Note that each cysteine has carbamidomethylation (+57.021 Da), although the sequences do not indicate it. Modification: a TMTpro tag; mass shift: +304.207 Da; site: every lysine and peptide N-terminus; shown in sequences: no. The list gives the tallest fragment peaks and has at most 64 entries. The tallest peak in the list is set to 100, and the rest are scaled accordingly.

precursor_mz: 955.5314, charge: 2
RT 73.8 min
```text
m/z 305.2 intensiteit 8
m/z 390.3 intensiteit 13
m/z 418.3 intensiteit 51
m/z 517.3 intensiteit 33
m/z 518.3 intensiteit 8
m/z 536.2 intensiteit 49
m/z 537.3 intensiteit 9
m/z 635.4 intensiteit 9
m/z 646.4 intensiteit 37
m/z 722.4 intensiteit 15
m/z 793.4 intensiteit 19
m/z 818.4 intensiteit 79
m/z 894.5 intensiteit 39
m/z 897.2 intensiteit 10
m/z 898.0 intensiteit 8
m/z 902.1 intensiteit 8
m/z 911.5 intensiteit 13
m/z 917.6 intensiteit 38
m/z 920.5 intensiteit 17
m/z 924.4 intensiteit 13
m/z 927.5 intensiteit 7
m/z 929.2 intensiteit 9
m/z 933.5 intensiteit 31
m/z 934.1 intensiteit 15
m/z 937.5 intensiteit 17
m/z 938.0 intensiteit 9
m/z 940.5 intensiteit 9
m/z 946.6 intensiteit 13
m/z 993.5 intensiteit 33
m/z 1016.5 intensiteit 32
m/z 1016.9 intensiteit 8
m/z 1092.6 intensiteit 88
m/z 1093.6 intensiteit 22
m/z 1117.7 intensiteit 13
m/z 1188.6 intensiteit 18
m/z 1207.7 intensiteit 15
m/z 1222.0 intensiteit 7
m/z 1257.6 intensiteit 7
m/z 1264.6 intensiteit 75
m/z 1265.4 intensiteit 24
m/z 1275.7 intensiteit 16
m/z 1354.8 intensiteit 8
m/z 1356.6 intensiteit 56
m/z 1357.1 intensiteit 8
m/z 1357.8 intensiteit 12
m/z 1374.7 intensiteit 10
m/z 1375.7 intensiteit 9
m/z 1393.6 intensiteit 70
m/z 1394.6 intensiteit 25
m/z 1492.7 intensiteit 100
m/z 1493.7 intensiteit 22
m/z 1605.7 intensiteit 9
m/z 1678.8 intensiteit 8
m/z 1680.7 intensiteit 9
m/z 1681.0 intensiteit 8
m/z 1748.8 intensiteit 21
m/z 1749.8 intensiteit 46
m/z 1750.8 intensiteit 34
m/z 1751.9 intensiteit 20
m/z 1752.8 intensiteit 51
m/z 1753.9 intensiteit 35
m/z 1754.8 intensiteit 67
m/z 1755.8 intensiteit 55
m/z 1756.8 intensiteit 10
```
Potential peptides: {"LVEGDVVTASVPTYR": "99%"}
Modified residues: only the fixed ones
Molecular formula: C79[13C]7H141N19[15N]2O27
Precursor error: +0.1 ppm
Share of listed intensity explained: 61%
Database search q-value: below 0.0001
Taxon: Streptomyces formicae
Ions assigned: 536.2 y4, 635.4 y5, 722.4 y6, 793.4 y7, 894.5 y8, 993.5 y9, 1092.6 y10, 1207.7 y11, 1264.6 y12, 1393.6 y13, 1492.7 y14, 418.3 b1, 517.3 b2, 646.4 b3, 818.4 b5, 917.6 b6, 1016.5 b7, 1117.7 b8, 1188.6 b9, 1275.7 b10, 1374.7 b11, 1257.6 b10-H2O, 390.3 a1, 946.6 precursor-H2O++, 518.3 b2 iso1, 537.3 y4 iso1, 1093.6 y10 iso1, 1265.4 y12 iso1, 1375.7 b11 iso1, 1394.6 y13 iso1, 1493.7 y14 iso1

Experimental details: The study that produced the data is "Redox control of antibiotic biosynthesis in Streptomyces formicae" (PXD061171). Sample organism: Streptomyces formicae. Enzymatic digestion was performed using trypsin. Run on Orbitrap Eclipse, fragmented with CID. Fragment m/z values are accurate only to about 0.5.